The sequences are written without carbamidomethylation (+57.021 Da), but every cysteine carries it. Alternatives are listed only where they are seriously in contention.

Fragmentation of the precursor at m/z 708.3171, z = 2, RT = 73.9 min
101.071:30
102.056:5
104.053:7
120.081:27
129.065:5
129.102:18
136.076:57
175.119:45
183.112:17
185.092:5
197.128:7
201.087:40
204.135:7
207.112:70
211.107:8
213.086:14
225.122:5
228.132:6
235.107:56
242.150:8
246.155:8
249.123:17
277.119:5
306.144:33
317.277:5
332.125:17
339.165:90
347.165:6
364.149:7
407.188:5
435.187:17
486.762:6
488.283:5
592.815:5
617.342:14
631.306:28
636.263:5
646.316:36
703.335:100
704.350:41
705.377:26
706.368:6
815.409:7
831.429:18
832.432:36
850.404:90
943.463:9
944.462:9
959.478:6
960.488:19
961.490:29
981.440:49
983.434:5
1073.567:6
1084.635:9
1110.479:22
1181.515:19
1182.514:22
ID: AYAEMFGPTTGDR
Posterior probability: 0.99
Molecular formula: C61H90N16O21S
Intensity explained: 57%
Cleavages seen: 8 of 12
Peak identities:
101.071:30 [unassigned]
102.056:5 [imm. E]
104.053:7 [imm. M]
120.081:27 [imm. F]
129.065:5 [unassigned]
129.102:18 [unassigned]
136.076:57 [imm. Y]
175.119:45 [y1]
183.112:17 [unassigned]
185.092:5 [unassigned]
197.128:7 [unassigned]
201.087:40 [int. AE]
204.135:7 [unassigned]
207.112:70 [a2]
211.107:8 [unassigned]
213.086:14 [unassigned]
225.122:5 [unassigned]
228.132:6 [unassigned]
235.107:56 [b2]
242.150:8 [unassigned]
246.155:8 [unassigned]
249.123:17 [unassigned]
277.119:5 [unassigned]
306.144:33 [b3]
317.277:5 [unassigned]
332.125:17 [int. AEM]
339.165:90 [unassigned]
347.165:6 [y3]
364.149:7 [int. YAE]
407.188:5 [a4]
435.187:17 [b4]
486.762:6 [unassigned]
488.283:5 [unassigned]
592.815:5 [unassigned]
617.342:14 [unassigned]
631.306:28 [unassigned]
636.263:5 [unassigned]
646.316:36 [y6]
703.335:100 [y7]
704.350:41 [unassigned]
705.377:26 [unassigned]
706.368:6 [unassigned]
815.409:7 [unassigned]
831.429:18 [unassigned]
832.432:36 [unassigned]
850.404:90 [y8]
943.463:9 [unassigned]
944.462:9 [unassigned]
959.478:6 [unassigned]
960.488:19 [unassigned]
961.490:29 [unassigned]
981.440:49 [y9]
983.434:5 [unassigned]
1073.567:6 [unassigned]
1084.635:9 [unassigned]
1110.479:22 [y10]
1181.515:19 [y11]
1182.514:22 [y11 13C]

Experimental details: The proteins were cleaved with trypsin. The instrument was Q Exactive HF, and the fragmentation method was HCD.